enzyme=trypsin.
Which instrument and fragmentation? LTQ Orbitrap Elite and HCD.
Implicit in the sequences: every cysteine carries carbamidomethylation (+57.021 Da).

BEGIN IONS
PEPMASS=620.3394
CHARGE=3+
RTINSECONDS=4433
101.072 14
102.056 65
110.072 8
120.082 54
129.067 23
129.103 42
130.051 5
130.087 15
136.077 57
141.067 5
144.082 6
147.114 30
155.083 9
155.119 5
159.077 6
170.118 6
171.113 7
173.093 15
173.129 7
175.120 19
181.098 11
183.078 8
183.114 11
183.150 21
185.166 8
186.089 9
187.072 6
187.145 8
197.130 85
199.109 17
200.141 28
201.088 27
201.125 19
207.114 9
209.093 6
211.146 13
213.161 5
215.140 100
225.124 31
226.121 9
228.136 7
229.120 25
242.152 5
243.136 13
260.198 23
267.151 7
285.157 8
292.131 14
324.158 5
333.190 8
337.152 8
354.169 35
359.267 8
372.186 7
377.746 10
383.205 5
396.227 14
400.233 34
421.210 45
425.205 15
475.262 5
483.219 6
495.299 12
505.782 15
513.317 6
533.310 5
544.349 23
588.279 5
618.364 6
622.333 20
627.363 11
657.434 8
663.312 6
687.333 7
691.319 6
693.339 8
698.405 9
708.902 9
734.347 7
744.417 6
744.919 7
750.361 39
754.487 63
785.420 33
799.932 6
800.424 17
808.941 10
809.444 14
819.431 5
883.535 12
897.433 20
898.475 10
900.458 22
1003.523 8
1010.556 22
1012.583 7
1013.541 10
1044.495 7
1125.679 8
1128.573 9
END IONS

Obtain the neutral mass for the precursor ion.
Taking the proton mass 1.00728 off the m/z and then multiplying by 3 gives 1857.996 Da.

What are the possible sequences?
1) EIEAYQNKEPLGQVLK (99%)

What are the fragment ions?
y1 (147.114) | y2 (260.198) | y3 (359.267) | y5 (544.349) | y6 (657.434) | y7 (754.487) | y7++ (377.746) | y8 (883.535) | y10 (1125.679) | y11++ (627.363) | y12++ (708.902) | y13++ (744.417) | y14++ (808.941) | b2 (243.136) | b6 (734.347) | y1-H2O (129.103) | y1-NH3 (130.087) | y11-H2O++ (618.364) | y14-H2O++ (799.932) | y14-NH3++ (800.424) | b2-H2O (225.124) | b3-H2O (354.169) | b4-H2O (425.205) | a1 (102.056) | a2 (215.140) | int. GQV (285.157) | int. PLGQ (396.227) | int. PLGQV (495.299) | imm Q (101.072) | imm Y (136.077) | y13++ isotope (744.919) | y14++ isotope (809.444)
Probably co-isolated: IDLDSANIPGAR, 2+, precursor 621.33. Ions: y1 (175.120) | b2 (229.120) | y4 (400.233) | y5 (513.317) | y9 (900.458) | y10 (1013.541) | y11 (1128.573)